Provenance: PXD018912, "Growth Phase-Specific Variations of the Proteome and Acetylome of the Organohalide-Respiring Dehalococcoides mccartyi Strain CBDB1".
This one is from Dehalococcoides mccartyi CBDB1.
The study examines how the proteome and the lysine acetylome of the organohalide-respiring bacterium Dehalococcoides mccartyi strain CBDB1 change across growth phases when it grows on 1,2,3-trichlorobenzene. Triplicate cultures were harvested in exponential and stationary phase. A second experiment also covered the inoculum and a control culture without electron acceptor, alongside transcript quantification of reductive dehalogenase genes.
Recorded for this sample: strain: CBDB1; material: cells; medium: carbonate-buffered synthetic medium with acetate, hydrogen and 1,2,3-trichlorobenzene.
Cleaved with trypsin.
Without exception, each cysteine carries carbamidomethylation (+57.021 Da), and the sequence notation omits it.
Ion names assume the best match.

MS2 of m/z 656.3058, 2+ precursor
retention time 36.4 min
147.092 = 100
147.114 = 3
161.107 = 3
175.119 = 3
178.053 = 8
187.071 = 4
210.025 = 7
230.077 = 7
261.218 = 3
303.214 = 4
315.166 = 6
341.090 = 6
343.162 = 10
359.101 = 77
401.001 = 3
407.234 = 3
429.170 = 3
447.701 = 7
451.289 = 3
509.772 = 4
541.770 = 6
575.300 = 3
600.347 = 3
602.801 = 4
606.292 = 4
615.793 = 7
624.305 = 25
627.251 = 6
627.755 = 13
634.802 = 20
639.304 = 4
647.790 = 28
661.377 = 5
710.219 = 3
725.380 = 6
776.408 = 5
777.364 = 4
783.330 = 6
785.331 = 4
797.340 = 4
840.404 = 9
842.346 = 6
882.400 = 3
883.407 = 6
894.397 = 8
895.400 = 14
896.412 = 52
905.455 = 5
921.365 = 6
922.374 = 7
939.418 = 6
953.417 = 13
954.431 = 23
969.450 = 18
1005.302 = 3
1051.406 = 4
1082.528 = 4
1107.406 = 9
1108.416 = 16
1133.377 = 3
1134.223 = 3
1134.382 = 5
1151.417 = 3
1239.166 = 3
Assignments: 147.114 y1; 303.214 y2; 725.380 y5; 840.404 y6; 969.450 y7; 1082.528 y8; 541.770 y8²⁺; 606.292 y9²⁺; 230.077 b2; 343.162 b3; 661.377 y5-CH4SO; 776.408 y6-CH4SO; 905.455 y7-CH4SO; 509.772 y8-CH4SO²⁺; 315.166 a3; 624.305 p-CH4SO²⁺; 647.790 p-NH3²⁺
First choice: [+43.0058]-GEIEDM[+15.9949]QFRK, probability 70%; or something unlisted, probability 30%
Observed mass: 1310.597 Da